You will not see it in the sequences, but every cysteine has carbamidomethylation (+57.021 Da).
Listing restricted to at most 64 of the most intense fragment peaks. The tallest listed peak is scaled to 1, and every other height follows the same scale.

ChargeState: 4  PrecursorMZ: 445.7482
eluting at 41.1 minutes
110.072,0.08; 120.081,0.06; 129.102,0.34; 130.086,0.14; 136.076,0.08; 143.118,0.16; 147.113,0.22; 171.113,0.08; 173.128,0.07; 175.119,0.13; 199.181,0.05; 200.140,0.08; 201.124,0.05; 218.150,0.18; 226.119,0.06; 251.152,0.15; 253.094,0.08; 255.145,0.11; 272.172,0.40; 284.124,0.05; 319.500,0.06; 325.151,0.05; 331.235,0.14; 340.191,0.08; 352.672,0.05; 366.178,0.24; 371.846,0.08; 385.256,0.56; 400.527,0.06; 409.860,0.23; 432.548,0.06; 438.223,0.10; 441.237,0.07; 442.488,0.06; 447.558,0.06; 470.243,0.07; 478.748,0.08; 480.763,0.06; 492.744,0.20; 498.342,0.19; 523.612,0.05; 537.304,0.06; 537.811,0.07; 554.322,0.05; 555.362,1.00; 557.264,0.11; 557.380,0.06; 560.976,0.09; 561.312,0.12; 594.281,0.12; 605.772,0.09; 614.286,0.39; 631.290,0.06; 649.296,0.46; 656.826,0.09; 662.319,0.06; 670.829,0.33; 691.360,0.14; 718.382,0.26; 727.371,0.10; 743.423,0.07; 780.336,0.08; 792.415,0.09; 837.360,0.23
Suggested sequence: VLHDEILNKPMETLK (90%)
Modified residues: none | Formula: C79H134N20O24S | Theoretical neutral mass: 1778.9601 Da | Measured neutral mass: 1778.964 Da
Labelled peaks:
110.072,0.08 "H immonium"; 120.081,0.06 "n/a"; 129.102,0.34 "y1-H2O"; 130.086,0.14 "y1-NH3"; 136.076,0.08 "n/a"; 143.118,0.16 "n/a"; 147.113,0.22 "y1"; 171.113,0.08 "n/a"; 173.128,0.07 "n/a"; 175.119,0.13 "n/a"; 199.181,0.05 "n/a"; 200.140,0.08 "n/a"; 201.124,0.05 "n/a"; 218.150,0.18 "n/a"; 226.119,0.06 "n/a"; 251.152,0.15 "n/a"; 253.094,0.08 "n/a"; 255.145,0.11 "n/a"; 272.172,0.40 "n/a"; 284.124,0.05 "n/a"; 319.500,0.06 "n/a"; 325.151,0.05 "n/a"; 331.235,0.14 "n/a"; 340.191,0.08 "n/a"; 352.672,0.05 "n/a"; 366.178,0.24 "n/a"; 371.846,0.08 "n/a"; 385.256,0.56 "n/a"; 400.527,0.06 "n/a"; 409.860,0.23 "n/a"; 432.548,0.06 "n/a"; 438.223,0.10 "n/a"; 441.237,0.07 "n/a"; 442.488,0.06 "n/a"; 447.558,0.06 "n/a"; 470.243,0.07 "n/a"; 478.748,0.08 "n/a"; 480.763,0.06 "y8(2+)"; 492.744,0.20 "n/a"; 498.342,0.19 "n/a"; 523.612,0.05 "n/a"; 537.304,0.06 "y9(2+)"; 537.811,0.07 "y9(2+)+i"; 554.322,0.05 "n/a"; 555.362,1.00 "n/a"; 557.264,0.11 "n/a"; 557.380,0.06 "n/a"; 560.976,0.09 "y14(3+)"; 561.312,0.12 "y14(3+)+i"; 594.281,0.12 "n/a"; 605.772,0.09 "n/a"; 614.286,0.39 "n/a"; 631.290,0.06 "n/a"; 649.296,0.46 "n/a"; 656.826,0.09 "n/a"; 662.319,0.06 "n/a"; 670.829,0.33 "n/a"; 691.360,0.14 "n/a"; 718.382,0.26 "y6"; 727.371,0.10 "n/a"; 743.423,0.07 "n/a"; 780.336,0.08 "n/a"; 792.415,0.09 "n/a"; 837.360,0.23 "n/a"
Probable co-eluting peptide: LHDPEGMGIIPR [z=3] - 175.119 -> y1, 251.152 -> b2, 272.172 -> y2, 366.178 -> b3, 385.256 -> y3, 498.342 -> y4, 555.362 -> y5, 649.296 -> b6, 743.423 -> y7, 780.336 -> b7, 837.360 -> b8

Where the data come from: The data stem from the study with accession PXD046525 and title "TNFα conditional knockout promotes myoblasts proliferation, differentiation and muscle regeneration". Source species: Mus musculus. Sample conditions: material: primary myoblasts; genotype: floxed control (Tnf flox); time: 2 days differentiation; extract: cytoplasmic protein fraction. The proteins had been digested by trypsin. Setup: Orbitrap Exploris 480, HCD.